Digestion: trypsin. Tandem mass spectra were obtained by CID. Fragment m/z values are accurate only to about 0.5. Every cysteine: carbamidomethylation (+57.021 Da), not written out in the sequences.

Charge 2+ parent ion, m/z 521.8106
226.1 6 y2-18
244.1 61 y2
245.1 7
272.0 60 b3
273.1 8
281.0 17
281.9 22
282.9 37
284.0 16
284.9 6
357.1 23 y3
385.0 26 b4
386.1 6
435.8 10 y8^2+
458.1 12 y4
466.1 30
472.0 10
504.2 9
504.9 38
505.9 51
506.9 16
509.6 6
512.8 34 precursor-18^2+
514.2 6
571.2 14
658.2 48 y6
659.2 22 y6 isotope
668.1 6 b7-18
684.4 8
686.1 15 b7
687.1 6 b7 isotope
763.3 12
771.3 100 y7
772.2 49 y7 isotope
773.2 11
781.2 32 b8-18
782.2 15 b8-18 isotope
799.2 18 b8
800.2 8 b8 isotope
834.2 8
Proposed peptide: DGVLTVTIPK
Est. probability: 0.99
Modified residues: none; Molecular formula: C47H83N11O15; Precursor error: -0.3 ppm; Matched intensity: 62%; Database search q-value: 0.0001